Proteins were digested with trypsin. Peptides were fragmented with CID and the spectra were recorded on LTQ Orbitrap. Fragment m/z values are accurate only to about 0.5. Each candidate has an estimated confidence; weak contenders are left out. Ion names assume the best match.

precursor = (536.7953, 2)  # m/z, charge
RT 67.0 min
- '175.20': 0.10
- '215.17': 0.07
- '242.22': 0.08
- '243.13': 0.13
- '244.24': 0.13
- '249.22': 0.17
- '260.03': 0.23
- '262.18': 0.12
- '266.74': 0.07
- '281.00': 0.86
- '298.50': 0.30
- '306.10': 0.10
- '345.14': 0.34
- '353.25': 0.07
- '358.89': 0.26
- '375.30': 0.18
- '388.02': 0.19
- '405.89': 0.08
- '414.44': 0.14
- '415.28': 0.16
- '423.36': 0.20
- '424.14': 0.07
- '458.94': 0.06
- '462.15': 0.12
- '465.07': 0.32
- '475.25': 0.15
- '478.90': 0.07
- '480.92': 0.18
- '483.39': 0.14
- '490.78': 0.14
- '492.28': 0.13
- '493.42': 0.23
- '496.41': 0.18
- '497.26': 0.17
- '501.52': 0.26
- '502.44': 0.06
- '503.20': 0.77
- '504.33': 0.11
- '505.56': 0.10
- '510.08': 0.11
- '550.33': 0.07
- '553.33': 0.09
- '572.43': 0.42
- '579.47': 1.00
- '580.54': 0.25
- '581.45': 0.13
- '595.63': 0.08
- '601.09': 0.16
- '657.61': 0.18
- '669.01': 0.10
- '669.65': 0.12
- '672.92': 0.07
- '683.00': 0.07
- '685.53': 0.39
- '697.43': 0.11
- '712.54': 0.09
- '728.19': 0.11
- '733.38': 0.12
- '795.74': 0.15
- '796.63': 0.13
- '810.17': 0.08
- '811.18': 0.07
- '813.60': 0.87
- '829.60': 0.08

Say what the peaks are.
242.22,b2-H2O
243.13,b2-NH3
244.24,y2
260.03,b2
345.14,y3
483.39,b4-H2O
501.52,b4
502.44,b4 M+1
572.43,y6
685.53,y7
813.60,y8
829.60,b8

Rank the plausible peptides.
1) MQQLGAVTPK: 99%

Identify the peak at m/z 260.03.
The ion observed at m/z 260.03 is b2. It represents the first 2 residues (MQ), charge 1+.

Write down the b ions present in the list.
b2, b4 and b8.